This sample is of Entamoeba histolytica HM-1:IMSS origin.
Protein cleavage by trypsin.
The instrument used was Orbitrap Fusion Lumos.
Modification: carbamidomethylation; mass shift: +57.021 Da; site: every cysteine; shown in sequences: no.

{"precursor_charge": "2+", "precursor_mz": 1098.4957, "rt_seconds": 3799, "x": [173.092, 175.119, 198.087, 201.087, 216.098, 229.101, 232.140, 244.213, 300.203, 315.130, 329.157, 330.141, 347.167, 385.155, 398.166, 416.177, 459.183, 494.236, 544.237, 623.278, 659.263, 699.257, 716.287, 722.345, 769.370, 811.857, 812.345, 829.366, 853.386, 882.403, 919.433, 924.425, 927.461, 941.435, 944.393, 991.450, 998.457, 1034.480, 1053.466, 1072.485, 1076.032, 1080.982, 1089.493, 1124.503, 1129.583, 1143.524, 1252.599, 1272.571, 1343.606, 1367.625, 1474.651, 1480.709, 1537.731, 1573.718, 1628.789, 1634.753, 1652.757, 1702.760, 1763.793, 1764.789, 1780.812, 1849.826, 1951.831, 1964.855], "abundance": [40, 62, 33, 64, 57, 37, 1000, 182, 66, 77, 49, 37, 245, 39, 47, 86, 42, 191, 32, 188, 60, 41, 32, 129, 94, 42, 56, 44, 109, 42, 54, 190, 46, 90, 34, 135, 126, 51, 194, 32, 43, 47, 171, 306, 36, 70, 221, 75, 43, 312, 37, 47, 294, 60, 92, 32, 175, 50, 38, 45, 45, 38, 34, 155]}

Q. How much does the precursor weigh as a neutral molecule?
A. 2194.977 Da, calculated as (m/z − 1.00728) × 2.

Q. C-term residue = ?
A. R, that is, arginine.

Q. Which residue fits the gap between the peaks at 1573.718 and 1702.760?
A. Subtraction gives 129.042, which matches the residue mass of glutamate (E) (129.043).

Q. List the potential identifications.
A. {"AENTQDGIDKAEAMVEFN[Deamidated]GR": "99%"}

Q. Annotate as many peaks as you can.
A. 175.119 = y1 | 232.140 = y2 | 347.167 = y3 | 494.236 = y4 | 623.278 = y5 | 722.345 = y6 | 853.386 = y7 | 924.425 = y8 | 1053.466 = y9 | 1124.503 = y10 | 1252.599 = y11 | 1367.625 = y12 | 1480.709 = y13 | 1537.731 = y14 | 769.370 = y14(2+) | 1652.757 = y15 | 1780.812 = y16 | 941.435 = y17(2+) | 998.457 = y18(2+) | 201.087 = b2 | 315.130 = b3 | 416.177 = b4 | 544.237 = b5 | 659.263 = b6 | 716.287 = b7 | 829.366 = b8 | 944.393 = b9 | 1072.485 = b10 | 1143.524 = b11 | 1272.571 = b12 | 1343.606 = b13 | 1474.651 = b14 | 1573.718 = b15 | 1702.760 = b16 | 1849.826 = b17 | 1964.855 = b18 | 329.157 = y3-H2O | 330.141 = y3-NH3 | 1634.753 = y15-H2O | 1763.793 = y16-NH3 | 882.403 = y16-NH3(2+) | 398.166 = b4-H2O | 699.257 = b7-NH3 | 812.345 = b8-NH3 | 173.092 = a2 | 1089.493 = prec-H2O(2+) | 198.087 = int NT-H2O | 216.098 = int NT | 459.183 = int NTQD | 1764.789 = y16-NH3 M+1

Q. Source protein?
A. Aldehyde-alcohol dehydrogenase 2 (ADH2, Q24803), residues 361 to 380 (shared; other genes: 2).

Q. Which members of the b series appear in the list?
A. b2, b3, b4, b5, b6, b7, b8, b9, b10, b11, b12, b13, b14, b15, b16, b17 and b18.

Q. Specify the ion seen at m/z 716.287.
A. The peak at m/z 716.287 comes from b7, that is, the first 7 residues (AENTQDG), charge 1+.

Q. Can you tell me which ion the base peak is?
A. That's y2 at m/z 232.140, in other words the last 2 residues (GR), charge 1+.